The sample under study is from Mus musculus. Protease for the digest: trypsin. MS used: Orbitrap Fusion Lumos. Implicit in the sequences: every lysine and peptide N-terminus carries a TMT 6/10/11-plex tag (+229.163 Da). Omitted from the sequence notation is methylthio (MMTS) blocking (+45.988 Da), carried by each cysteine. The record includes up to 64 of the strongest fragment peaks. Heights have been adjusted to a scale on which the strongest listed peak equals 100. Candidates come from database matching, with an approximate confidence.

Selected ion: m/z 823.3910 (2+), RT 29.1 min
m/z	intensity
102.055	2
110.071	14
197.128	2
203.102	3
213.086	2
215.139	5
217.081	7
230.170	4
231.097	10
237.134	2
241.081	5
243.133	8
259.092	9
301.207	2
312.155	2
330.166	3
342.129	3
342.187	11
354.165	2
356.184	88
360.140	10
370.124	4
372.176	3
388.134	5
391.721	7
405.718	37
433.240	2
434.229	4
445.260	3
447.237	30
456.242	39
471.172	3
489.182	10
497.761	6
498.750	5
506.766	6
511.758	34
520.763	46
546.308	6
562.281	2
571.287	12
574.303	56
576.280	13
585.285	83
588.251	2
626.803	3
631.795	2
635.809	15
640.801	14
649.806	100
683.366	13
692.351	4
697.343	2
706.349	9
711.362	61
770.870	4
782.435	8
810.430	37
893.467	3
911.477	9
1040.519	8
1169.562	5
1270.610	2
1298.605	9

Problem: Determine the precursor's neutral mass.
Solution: First m/z − 1.00728, then × 2: 1644.767 Da.

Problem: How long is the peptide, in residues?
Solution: It contains 13 residues.

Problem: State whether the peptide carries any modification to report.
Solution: No modification to report.

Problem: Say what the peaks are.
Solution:
b1 +A 301.21
b3 +SG 445.26
b4 +E 574.30
b5 +H 711.36
b6 +V 810.43
b6²⁺ 405.72
b7 +T 911.48
b7²⁺ 456.24
b8 +E 1040.52
b8²⁺ 520.76
b9 +E 1169.56
b9²⁺ 585.29
b10 +E 1298.61
b10²⁺ 649.81
b11²⁺ +I 706.35
b12²⁺ +E 770.87
y2-H2O 217.08
y3-H2O 330.17
y5-H2O 588.25
b7-H2O 893.47
b7-H2O²⁺ 447.24
b8-H2O²⁺ 511.76
b9-H2O²⁺ 576.28
b10-H2O²⁺ 640.80
b11-H2O²⁺ 697.34
a4 546.31
a5 683.37
a6 782.44
a10 1270.61
internal TE-CO 203.10
internal TE-H2O 213.09
internal EI-CO 215.14
internal TE 231.10
internal HV 237.13
internal EE-H2O 241.08
internal EI 243.13
internal EE 259.09
internal TEE-H2O 342.13
internal EEI-H2O 354.17
internal TEE 360.14
internal EEE-H2O 370.12
internal EEI 372.18
internal EEE 388.13
internal TEEE 489.18
imm. E 102.06
imm. H 110.07
intact tag 230.17

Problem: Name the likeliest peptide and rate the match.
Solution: ASGEHVTEEEIES
Assignment confidence: 99%

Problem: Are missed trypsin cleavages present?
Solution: None present.

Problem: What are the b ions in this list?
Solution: b1, b3, b4, b5, b6, b7, b8, b9, b10, b11 and b12.

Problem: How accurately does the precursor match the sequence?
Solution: From the calculated m/z, 823.3914, an error of -0.4 ppm follows.

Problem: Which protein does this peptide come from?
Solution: Troponin C, skeletal muscle (Tnnc2, P20801), residues 122 to 134.